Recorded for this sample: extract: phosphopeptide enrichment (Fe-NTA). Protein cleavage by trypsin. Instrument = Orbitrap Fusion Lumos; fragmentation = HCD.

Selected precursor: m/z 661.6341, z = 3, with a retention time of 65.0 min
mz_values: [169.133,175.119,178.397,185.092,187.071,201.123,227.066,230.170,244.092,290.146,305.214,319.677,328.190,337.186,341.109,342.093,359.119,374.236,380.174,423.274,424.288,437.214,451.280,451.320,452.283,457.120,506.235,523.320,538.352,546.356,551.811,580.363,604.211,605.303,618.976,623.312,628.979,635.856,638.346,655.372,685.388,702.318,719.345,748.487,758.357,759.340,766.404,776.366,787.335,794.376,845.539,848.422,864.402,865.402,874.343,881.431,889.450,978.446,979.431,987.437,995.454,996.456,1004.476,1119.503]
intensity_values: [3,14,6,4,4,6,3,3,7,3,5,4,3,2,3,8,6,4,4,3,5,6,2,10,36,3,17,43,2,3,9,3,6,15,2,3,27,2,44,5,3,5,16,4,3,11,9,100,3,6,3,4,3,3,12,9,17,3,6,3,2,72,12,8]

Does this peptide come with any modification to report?
Yes; a TMTpro tag on the N-terminus and phosphorylation on S11.

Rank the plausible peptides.
[TMTpro]-FADQDDIGNVS[Phospho]FDR
Probability correct: 0.99

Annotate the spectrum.
175.119 = y1 +R; 290.146 = y2 +D; 437.214 = y3 +F; 604.211 = y4 +S[Phospho]; 874.343 = y7 +GNV; 987.437 = y8 +I; 452.283 = b1 +[TMTpro]-F; 523.320 = b2 +A; 638.346 = b3 +D; 766.404 = b4 +Q; 881.431 = b5 +D; 996.456 = b6 +D; 506.235 = y4-H3PO4; 605.303 = y5-H3PO4; 719.345 = y6-H3PO4; 776.366 = y7-H3PO4; 889.450 = y8-H3PO4; 1004.476 = y9-H3PO4; 1119.503 = y10-H3PO4; 864.402 = b5-NH3; 978.446 = b6-H2O; 979.431 = b6-NH3; 424.288 = a1; 187.071 = internal AD; 244.092 = internal DQ; 359.119 = internal DQD; 305.214 = intact tag; 865.402 = b5-NH3 iso1

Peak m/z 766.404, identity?
The ion at m/z 766.404 is b4, corresponding to the first 4 residues (FADQ), charge 1+.

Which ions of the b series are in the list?
b1, b2, b3, b4, b5 and b6.

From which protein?
Serine/threonine-protein phosphatase 6 regulatory subunit 3 (PPP6R3, Q5H9R7), residues 569 to 582.